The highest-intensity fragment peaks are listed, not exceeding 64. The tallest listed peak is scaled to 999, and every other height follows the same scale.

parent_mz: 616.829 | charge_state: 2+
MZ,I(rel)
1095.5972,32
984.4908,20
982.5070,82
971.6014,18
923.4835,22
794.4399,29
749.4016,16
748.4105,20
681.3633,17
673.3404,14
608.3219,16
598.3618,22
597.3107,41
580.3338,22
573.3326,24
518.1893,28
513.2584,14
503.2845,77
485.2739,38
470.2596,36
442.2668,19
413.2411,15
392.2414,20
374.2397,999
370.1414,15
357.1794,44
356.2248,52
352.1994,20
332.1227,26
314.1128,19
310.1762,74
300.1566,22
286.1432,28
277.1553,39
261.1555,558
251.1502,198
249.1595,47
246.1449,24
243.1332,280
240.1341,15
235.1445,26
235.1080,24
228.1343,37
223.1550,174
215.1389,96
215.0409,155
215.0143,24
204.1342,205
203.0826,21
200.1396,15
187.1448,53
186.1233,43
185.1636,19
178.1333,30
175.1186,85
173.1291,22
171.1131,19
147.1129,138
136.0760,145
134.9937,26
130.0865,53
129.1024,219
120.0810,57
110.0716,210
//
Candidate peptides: {"HLTIDTLEYK": "99%"}
Modifications: none; Molecular formula: C56H89N13O18; Matched intensity: 29%; Protein's organism: Brachypodium distachyon
Matched peaks:
m/z 147.11: y1+
m/z 310.18: y2+
m/z 982.51: y8+
m/z 1095.60: y9+
m/z 251.15: b2+
m/z 352.20: b3+
m/z 681.36: b6+
m/z 794.44: b7+
m/z 923.48: b8+
m/z 129.10: y1-H2O+
m/z 130.09: y1-NH3+
m/z 223.16: a2+
m/z 608.32: precursor-NH3++
m/z 110.07: immonium H
m/z 136.08: immonium Y

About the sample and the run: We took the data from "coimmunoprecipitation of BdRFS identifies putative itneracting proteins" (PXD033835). Derived from Brachypodium distachyon. Sample details: material: leaf; health: healthy; extract: co-immunoprecipitation eluate, in-gel trypsin digest. The digesting enzyme was trypsin. Run on Q Exactive HF. Fragment m/z values are singly charged equivalents where a charge could be assigned, and as recorded otherwise.